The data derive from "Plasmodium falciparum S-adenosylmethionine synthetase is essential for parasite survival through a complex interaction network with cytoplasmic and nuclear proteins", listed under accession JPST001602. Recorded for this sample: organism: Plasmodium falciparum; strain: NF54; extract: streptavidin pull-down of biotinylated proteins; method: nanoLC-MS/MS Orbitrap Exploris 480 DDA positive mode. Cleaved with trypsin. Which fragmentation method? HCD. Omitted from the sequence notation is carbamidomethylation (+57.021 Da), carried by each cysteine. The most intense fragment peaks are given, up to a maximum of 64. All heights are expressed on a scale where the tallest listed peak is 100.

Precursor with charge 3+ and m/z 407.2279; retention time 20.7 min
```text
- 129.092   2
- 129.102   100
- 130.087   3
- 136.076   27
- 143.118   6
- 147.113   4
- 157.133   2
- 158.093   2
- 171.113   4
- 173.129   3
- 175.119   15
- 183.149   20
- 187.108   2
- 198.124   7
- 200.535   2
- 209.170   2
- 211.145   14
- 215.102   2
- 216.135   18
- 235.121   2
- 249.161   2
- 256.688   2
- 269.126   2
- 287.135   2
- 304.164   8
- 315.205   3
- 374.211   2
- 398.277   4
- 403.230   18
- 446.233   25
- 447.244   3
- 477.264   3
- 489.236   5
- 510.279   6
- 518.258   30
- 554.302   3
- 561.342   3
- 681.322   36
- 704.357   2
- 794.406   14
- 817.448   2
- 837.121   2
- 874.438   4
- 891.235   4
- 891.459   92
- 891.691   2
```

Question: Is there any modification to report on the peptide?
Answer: No, none.

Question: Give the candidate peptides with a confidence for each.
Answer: ISKPLYDVER, probability 0.99

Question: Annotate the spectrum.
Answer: 136.076 = imm(Y), 158.093 = y1-NH3, 173.129 = a2, 175.119 = y1, 183.149 = PL-CO internal, 187.108 = DV-CO internal, 198.124 = SK-H2O internal, 211.145 = PL internal, 215.102 = DV internal, 216.135 = SK internal, 287.135 = y2-NH3, 304.164 = y2, 374.211 = PLY internal, 403.230 = y3, 446.233 = y7++, 489.236 = PLYD internal, 510.279 = y8++, 518.258 = y4, 681.322 = y5, 794.406 = y6, 817.448 = b7, 874.438 = y7-NH3, 891.459 = y7